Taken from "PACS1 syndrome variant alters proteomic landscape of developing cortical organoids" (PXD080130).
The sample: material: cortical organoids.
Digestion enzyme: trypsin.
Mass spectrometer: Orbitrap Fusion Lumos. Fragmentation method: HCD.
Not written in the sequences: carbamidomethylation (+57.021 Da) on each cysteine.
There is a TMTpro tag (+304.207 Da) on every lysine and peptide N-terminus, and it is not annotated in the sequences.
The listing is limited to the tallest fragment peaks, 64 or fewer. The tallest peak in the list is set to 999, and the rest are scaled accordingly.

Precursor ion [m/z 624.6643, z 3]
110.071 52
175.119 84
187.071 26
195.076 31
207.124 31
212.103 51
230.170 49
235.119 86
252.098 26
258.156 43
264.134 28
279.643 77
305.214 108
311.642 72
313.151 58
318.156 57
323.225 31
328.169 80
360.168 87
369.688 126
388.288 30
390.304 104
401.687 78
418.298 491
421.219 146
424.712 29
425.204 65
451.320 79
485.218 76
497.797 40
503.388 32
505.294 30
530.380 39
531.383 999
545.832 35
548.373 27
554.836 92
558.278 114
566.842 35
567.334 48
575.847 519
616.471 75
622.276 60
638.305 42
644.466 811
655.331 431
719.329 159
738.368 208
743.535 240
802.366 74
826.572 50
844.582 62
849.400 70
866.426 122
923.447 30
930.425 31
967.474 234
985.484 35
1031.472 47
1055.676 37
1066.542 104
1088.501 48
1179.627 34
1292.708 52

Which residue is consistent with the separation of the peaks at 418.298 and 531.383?
Gap of 113.085 observed, consistent with residue mass 113.084 for leucine or isoleucine (L/I).

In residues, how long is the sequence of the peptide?
It contains 12 residues.

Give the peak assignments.
110.071 imm. H | 175.119 y1 | 207.124 int. PH-CO | 235.119 int. PH | 258.156 y2-CH4SO | 279.643 y4-CH4SO 2+ | 305.214 whole tag | 311.642 y4 2+ | 328.169 y5-CH4SO 2+ | 360.168 y5 2+ | 390.304 a1 | 401.687 y6-H3PO4 2+ | 418.298 b1 | 421.219 y3-CH4SO | 485.218 y3 | 503.388 a2 | 531.383 b2 | 558.278 y4-CH4SO | 616.471 a3 | 622.276 y4 | 644.466 b3 | 655.331 y5-CH4SO | 719.329 y5 | 743.535 b4 | 802.366 y6-H3PO4 | 826.572 b5-H2O | 844.582 b5 | 930.425 y7-H3PO4 | 1031.472 y8-H3PO4 | 1055.676 b7-H3PO4

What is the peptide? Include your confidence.
ILIVTQT[+79.9663]PHYM[+15.9949]R
Probability: 99%
Other candidates: nothing close

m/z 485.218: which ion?
m/z 485.218 represents y3, namely the last 3 residues (YMR), charge 1+.

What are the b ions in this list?
b1, b2, b3, b4 and b5.

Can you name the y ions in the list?
y1, y3, y4 and y5.

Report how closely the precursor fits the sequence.
The error is +0.5 ppm relative to the theoretical m/z of 624.6640.